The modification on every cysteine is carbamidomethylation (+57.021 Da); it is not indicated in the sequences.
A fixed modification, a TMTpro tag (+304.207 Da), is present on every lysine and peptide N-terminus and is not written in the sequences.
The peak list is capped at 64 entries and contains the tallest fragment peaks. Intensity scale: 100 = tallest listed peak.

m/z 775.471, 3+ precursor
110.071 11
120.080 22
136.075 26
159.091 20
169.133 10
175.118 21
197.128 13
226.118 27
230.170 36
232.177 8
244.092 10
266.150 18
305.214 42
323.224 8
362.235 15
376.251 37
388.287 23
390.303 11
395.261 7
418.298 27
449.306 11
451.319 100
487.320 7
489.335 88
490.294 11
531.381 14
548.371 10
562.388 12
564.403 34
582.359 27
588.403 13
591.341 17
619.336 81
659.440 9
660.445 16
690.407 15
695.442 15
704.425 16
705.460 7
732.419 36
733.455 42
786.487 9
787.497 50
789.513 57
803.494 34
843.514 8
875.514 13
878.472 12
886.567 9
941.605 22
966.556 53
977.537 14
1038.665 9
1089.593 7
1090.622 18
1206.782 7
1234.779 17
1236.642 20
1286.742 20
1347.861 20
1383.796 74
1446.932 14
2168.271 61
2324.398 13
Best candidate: GFKPPVLVFVQSIER, probability 0.99
Modifications: only the fixed ones
Intensity explained: 22%
Bond coverage: 7 of 14
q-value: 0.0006
Precursor neutral mass: 2323.391 Da
Order not shown by the fragments: F2-K3, P5-V6, F9-E14
What each peak is:
110.071 11 ?
120.080 22 imm F
136.075 26 ?
159.091 20 ?
169.133 10 ?
175.118 21 y1
197.128 13 ?
226.118 27 ?
230.170 36 ?
232.177 8 ?
244.092 10 ?
266.150 18 ?
305.214 42 intact tag
323.224 8 ?
362.235 15 b1
376.251 37 ?
388.287 23 ?
390.303 11 ?
395.261 7 ?
418.298 27 ?
449.306 11 ?
451.319 100 ?
487.320 7 ?
489.335 88 ?
490.294 11 ?
531.381 14 ?
548.371 10 ?
562.388 12 ?
564.403 34 ?
582.359 27 ?
588.403 13 ?
591.341 17 ?
619.336 81 ?
659.440 9 ?
660.445 16 ?
690.407 15 ?
695.442 15 ?
704.425 16 ?
705.460 7 ?
732.419 36 ?
733.455 42 ?
786.487 9 ?
787.497 50 ?
789.513 57 ?
803.494 34 ?
843.514 8 ?
875.514 13 ?
878.472 12 y7
886.567 9 ?
941.605 22 b3
966.556 53 ?
977.537 14 y8
1038.665 9 b4
1089.593 7 ?
1090.622 18 y9
1206.782 7 a6
1234.779 17 b6
1236.642 20 ?
1286.742 20 y11
1347.861 20 b7
1383.796 74 y12
1446.932 14 b8
2168.271 61 ?
2324.398 13 p

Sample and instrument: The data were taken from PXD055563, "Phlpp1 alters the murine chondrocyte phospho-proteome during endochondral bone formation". The sample material stems from Mus musculus. Experimental condition: material: chondrocytes; extract: total protein (unenriched); fraction: 03. Protein cleavage by trypsin. Mass spectrometer: Orbitrap Fusion Lumos.